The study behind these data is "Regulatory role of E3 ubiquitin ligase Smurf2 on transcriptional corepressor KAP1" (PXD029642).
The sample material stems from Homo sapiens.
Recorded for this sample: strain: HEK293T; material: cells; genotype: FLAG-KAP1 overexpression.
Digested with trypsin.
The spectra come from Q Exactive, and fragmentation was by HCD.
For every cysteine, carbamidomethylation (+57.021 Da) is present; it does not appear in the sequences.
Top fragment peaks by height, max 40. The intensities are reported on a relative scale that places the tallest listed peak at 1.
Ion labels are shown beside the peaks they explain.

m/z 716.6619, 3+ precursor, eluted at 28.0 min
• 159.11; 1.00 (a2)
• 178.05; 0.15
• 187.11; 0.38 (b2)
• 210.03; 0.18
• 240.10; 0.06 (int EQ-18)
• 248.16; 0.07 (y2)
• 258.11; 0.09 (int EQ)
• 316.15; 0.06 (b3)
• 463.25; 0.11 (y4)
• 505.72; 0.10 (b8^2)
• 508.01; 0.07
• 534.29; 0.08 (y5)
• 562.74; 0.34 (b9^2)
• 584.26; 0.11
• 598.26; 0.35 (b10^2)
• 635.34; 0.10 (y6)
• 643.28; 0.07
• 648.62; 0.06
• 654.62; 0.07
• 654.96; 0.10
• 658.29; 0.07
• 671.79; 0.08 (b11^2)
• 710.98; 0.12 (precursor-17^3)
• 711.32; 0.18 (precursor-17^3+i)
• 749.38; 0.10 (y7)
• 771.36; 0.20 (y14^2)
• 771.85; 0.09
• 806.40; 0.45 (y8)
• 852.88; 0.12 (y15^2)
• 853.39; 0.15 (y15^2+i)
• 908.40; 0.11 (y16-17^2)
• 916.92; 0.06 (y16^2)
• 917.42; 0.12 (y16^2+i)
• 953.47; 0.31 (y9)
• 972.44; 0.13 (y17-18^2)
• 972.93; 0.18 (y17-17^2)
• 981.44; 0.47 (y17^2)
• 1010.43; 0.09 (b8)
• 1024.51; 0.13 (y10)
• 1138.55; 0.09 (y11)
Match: SVEQYHEHNAFGNTASQTK
Posterior probability: 0.99
Molecular formula: C91H134N28O33 | Precursor error: -1.4 ppm | Share of listed intensity explained: 86% | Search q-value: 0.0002 | Source protein: Zinc finger protein 432 (ZNF432, O94892) | Location: 100-118 | Protein's organism: Homo sapiens | Neutral mass: 2146.964 Da